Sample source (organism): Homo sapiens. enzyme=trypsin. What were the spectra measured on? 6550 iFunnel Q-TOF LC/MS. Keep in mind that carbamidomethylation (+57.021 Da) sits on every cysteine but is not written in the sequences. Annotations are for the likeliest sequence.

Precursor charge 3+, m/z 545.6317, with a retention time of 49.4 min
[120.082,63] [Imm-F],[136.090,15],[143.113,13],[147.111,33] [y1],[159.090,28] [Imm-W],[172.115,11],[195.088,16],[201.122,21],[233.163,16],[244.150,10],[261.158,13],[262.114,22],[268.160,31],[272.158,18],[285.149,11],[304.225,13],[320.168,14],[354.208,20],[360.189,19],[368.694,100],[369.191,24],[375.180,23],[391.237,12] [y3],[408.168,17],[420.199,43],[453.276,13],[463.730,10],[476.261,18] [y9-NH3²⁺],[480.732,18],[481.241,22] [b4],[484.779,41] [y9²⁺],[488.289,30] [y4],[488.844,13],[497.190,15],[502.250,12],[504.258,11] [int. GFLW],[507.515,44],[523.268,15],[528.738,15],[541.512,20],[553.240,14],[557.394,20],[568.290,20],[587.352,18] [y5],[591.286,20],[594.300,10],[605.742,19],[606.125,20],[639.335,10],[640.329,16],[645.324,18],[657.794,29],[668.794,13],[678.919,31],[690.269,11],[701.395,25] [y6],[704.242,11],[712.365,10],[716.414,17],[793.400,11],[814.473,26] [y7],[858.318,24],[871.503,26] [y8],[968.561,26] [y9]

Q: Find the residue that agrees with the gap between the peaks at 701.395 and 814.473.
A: That is a gap of 113.078, so it matches leucine or isoleucine (L/I) (residue mass 113.084).

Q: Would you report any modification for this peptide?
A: The answer is no.

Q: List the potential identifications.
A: YGFLWPGLNVPLMK
Certainty: 0.99

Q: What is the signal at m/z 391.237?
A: Peak m/z 391.237 -> y3: the last 3 residues (LMK), charge 1+.

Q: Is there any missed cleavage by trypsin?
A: None were missed.

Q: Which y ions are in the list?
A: y1, y3, y4, y5, y6, y7, y8 and y9.

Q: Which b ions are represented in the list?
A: b4.